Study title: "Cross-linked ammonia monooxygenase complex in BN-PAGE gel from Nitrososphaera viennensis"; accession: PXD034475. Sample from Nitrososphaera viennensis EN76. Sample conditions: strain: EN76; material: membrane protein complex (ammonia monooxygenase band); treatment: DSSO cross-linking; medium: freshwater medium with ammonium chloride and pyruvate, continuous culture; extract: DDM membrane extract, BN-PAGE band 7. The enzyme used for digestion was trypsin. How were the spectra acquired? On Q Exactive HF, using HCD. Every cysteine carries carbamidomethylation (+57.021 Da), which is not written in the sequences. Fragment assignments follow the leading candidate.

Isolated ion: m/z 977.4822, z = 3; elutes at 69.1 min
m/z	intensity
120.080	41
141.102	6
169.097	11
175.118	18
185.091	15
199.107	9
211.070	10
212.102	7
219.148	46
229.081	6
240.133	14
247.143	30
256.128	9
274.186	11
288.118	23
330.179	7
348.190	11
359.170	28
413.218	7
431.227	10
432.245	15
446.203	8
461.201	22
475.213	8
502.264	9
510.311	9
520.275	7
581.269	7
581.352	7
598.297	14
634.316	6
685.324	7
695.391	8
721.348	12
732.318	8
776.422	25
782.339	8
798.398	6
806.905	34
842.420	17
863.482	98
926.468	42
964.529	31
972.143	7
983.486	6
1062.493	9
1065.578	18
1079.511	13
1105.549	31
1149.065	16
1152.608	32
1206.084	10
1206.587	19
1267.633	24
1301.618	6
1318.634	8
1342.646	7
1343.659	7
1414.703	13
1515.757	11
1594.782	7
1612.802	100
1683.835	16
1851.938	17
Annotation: 120.080 (immonium F), 141.102 (int PA-CO), 169.097 (int PA), 175.118 (y1), 185.091 (int SP), 199.107 (int PT), 212.102 (int NP), 219.148 (a2), 240.133 (int PAA), 247.143 (b2), 274.186 (y2), 330.179 (b3-H2O), 348.190 (b3), 359.170 (int PFN), 431.227 (b4-H2O), 432.245 (y8^2), 446.203 (int NSPF), 461.201 (int PTFD), 502.264 (b5-H2O), 510.311 (y4), 520.275 (b5), 581.352 (y5), 598.297 (int PFNPAA), 634.316 (b6), 695.391 (y6), 721.348 (b7), 798.398 (y15-NH3^2), 806.905 (y15^2), 842.420 (y16^2), 863.482 (y8), 926.468 (y18^2), 964.529 (y9), 983.486 (y19^2), 1062.493 (b10-NH3), 1065.578 (y10), 1079.511 (b10), 1105.549 (y21^2), 1149.065 (y22^2), 1152.608 (y11), 1206.084 (y23^2), 1206.587 (y23^2 isotope), 1267.633 (y12), 1301.618 (b13-NH3), 1318.634 (b13), 1342.646 (y26^2), 1414.703 (y13), 1515.757 (y14), 1594.782 (y15-H2O), 1612.802 (y15), 1683.835 (y16), 1851.938 (y18)
Sequence: FVTTANSPFNPAAPTFDSTTPANAHVVR
Conf.: 99%
Formula: C131H196N36O41; Precursor mass error: -3.8 ppm; Share of listed intensity explained: 88%; Protein: Uncharacterized protein (NVIE_016740, A0A060HS03); Location: 113-140; Observed mass: 2929.425 Da